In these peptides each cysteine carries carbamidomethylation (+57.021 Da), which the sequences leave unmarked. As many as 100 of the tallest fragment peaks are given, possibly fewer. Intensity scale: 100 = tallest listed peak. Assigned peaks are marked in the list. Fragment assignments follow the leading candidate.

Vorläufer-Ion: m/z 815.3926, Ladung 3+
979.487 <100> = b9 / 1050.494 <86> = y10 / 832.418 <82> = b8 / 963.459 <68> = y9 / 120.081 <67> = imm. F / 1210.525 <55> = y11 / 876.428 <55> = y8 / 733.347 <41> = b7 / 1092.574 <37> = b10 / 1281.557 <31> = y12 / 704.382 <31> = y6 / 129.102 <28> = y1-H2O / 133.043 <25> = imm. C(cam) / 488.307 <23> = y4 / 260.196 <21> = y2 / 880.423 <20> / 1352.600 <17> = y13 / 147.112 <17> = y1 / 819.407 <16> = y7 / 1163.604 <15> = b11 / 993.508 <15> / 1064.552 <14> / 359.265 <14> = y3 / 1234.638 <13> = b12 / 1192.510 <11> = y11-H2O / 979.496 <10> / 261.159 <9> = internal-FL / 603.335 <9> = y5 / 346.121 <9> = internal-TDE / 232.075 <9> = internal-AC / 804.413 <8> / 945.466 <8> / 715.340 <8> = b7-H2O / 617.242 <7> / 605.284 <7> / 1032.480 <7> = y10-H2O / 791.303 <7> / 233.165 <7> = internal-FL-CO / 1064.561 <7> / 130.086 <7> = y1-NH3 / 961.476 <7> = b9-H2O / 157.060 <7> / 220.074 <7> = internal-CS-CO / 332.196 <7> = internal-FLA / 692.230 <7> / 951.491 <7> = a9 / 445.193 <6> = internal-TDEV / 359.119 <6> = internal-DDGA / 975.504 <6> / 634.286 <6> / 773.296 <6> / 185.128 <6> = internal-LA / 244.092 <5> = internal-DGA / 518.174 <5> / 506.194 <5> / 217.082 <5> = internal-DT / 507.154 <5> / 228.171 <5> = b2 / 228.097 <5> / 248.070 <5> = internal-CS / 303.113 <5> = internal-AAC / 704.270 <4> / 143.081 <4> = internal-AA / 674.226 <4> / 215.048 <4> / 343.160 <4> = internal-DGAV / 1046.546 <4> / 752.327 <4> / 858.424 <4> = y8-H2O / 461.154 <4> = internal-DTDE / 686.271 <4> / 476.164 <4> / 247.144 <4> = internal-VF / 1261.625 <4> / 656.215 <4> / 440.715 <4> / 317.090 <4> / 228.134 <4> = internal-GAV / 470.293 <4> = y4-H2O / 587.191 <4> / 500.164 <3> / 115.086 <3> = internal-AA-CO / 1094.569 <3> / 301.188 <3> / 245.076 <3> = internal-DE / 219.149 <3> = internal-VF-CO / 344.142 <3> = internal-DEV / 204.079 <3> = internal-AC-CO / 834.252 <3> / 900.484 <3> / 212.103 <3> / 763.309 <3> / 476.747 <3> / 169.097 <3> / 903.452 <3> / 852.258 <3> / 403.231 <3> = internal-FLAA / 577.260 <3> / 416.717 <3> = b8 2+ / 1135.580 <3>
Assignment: VKFDDGAVFLAACSSGDTDEVLK
Chance of being right: 0.99
Modifications: only the fixed ones; Chemical formula: C106H166N26O38S; Calculated monoisotopic mass: 2443.1577 Da; Precursor error: -0.7 ppm; Bonds covered: 17 of 22; Measured neutral mass: 2443.156 Da; Residues whose order the peaks leave open: V1-K2, F3-A7

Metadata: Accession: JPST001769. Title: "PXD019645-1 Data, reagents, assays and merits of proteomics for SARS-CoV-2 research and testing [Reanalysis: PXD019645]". The protein sample was treated with trypsin for digestion. Instrument | Orbitrap Fusion Lumos.